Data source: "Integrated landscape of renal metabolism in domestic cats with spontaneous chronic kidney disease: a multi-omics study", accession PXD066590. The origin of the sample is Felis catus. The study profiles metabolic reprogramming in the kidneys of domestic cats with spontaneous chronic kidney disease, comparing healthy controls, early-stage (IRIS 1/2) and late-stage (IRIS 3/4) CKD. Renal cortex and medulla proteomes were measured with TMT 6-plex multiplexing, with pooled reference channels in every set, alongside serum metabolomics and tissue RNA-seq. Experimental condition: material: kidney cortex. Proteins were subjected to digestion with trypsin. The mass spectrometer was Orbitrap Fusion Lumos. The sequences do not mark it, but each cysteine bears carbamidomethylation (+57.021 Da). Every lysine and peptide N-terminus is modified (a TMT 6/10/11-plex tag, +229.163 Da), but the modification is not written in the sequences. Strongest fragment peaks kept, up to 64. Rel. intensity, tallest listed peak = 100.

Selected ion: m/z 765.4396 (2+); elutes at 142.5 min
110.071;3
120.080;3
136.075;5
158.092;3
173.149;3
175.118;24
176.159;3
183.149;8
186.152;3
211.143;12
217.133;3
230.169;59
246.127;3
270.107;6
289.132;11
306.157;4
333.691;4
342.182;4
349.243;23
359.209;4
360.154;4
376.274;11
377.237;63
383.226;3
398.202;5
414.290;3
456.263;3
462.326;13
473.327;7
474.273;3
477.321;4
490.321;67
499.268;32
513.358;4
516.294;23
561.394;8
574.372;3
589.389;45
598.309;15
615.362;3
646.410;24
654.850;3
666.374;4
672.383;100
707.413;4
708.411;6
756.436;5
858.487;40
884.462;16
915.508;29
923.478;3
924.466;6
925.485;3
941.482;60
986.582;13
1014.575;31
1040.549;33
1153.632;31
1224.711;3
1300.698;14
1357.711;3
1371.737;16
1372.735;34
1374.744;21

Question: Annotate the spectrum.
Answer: y(1) +R = 175.118 | y(2) +M = 306.157 | y(4) +PL = 516.294 | y(5) +V = 615.362 | y(6) +G = 672.383 | y(8) +PD = 884.462 | y(9) +G = 941.482 | y(10) +V = 1040.549 | y(11) +L = 1153.632 | b(1) +F = 377.237 | b(2) +L = 490.321 | b(3) +V = 589.389 | b(4) +G = 646.410 | b(6) +PD = 858.487 | b(7) +G = 915.508 | b(8) +V = 1014.575 | b(10) +PL = 1224.711 | y(1)-NH3 = 158.092 | y(2)-NH3 = 289.132 | y(4)-NH3 = 499.268 | y(9)-H2O = 923.478 | a(1) = 349.243 | a(2) = 462.326 | a(3) = 561.394 | a(8) = 986.582 | precursor-H2O(2+) = 756.436 | internal-PL-CO = 183.149 | internal-PL = 211.143 | internal-GPD = 270.107 | internal-PLM = 342.182 | imm F = 120.080 | whole tag = 230.169

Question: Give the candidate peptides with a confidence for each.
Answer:
* FLVGPDGVPLMR [0.99]

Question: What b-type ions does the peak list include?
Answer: b1, b2, b3, b4, b6, b7, b8 and b10.

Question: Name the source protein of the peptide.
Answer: Glutathione peroxidase (GPX3, A0ABI7YDU6), residues 185 to 196.

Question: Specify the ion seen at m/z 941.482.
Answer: Peak at m/z 941.482, assigned y(9): the last 9 residues (GPDGVPLMR), charge 1+.